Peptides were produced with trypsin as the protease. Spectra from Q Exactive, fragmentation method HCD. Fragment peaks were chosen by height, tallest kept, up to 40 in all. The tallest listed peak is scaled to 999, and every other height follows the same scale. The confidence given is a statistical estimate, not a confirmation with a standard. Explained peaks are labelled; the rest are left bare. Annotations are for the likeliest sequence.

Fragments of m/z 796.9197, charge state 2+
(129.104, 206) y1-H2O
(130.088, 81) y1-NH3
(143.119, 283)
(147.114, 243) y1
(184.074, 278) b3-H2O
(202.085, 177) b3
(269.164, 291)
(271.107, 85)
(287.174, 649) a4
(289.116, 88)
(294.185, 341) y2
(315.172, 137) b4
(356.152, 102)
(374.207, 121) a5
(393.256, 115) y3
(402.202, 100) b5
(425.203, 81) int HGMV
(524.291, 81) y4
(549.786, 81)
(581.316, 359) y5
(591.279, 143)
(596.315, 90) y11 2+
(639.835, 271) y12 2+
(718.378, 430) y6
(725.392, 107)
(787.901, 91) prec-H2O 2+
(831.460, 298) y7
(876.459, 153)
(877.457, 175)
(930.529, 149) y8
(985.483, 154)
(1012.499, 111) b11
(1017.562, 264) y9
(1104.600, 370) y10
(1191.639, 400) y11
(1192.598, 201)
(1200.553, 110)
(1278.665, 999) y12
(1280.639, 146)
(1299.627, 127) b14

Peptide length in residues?
16 residues in total.

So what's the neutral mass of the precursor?
1591.825 Da, obtained as 2 × (m/z − 1.00728).

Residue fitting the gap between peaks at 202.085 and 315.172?
The gap comes to 113.087. The residue that fits is leucine or isoleucine (L/I), residue mass 113.084.

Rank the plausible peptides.
GSGISSSSVLHGMVFK
Posterior probability: 99%
Not ruled out: none

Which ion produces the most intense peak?
Peak m/z 1278.665 -> y12: the last 12 residues (SSSSVLHGMVFK), charge 1+.

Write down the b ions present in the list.
b3, b4, b5, b11 and b14.